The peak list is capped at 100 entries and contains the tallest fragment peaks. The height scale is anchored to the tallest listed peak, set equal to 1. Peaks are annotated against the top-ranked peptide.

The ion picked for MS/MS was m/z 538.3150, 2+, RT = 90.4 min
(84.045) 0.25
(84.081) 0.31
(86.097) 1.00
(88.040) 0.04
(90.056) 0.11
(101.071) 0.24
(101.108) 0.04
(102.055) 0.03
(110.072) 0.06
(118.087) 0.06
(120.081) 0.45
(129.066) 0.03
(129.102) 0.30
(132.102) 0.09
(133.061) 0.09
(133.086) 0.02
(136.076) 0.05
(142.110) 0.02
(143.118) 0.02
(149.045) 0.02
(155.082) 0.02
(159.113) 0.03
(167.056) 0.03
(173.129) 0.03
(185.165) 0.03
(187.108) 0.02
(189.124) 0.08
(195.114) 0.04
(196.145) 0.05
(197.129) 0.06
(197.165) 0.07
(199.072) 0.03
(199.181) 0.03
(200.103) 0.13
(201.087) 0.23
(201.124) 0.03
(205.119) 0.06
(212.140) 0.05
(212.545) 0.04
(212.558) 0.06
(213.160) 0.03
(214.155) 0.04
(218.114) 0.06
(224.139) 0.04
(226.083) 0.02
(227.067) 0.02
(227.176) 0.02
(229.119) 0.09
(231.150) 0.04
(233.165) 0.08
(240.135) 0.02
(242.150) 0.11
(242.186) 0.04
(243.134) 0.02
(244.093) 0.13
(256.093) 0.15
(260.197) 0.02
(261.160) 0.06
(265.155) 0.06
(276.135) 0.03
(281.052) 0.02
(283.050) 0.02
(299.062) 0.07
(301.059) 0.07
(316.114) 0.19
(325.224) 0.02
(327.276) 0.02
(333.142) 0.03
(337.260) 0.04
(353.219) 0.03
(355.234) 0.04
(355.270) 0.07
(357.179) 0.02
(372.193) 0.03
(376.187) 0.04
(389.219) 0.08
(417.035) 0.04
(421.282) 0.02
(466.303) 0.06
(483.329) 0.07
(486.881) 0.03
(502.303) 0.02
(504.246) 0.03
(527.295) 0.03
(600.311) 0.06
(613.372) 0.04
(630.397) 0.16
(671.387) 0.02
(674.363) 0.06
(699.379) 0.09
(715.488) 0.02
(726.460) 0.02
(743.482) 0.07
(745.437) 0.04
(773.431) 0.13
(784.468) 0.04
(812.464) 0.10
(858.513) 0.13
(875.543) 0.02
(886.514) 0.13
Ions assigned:
- y1+ +A, 90.056
- y2+ +Q, 218.114
- y3+ +D, 333.142
- b2+ +KL, 242.186
- b3+ +L, 355.270
- b4+ +Q, 483.329
- b5+ +F, 630.397
- b6+ +L, 743.482
- b7+ +D, 858.513
- y2-H2O+, 200.103
- y2-NH3+, 201.087
- y3-NH3+, 316.114
- b3-H2O+, 337.260
- b4-NH3+, 466.303
- b4-H2O++, 233.165
- b5-NH3+, 613.372
- b6-NH3+, 726.460
- a1+, 101.108
- a3+, 327.276
- a6+, 715.488
- internal-LLQ, 355.234
- internal-LDQ, 357.179
- internal-FLD, 376.187
- internal-LQF, 389.219
- internal-LLQF, 502.303
- internal-QFLD, 504.246
- imm. Q-NH3, 84.045
- imm. K-NH3, 84.081
- imm. L/I, 86.097
- imm. D, 88.040
- imm. Q, 101.071
- imm. F, 120.081
Putative peptide: KLLQFLDQA
Assignment confidence: 99%
Next best: nothing close
Theoretical neutral mass: 1074.6073 Da | Matched intensity: 54% | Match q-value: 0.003 | From protein: Integrator complex subunit 1 (INTS1, Q8N201) | Position in protein: 1260-1268 | Species: Homo sapiens | Order taken from the database: K1-L2

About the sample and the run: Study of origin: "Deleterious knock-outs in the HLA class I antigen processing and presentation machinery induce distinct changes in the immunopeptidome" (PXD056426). Biological source: Homo sapiens. Data were acquired on peptides that had not been treated with a protease. MS/MS on Q Exactive HF, fragmentation by HCD.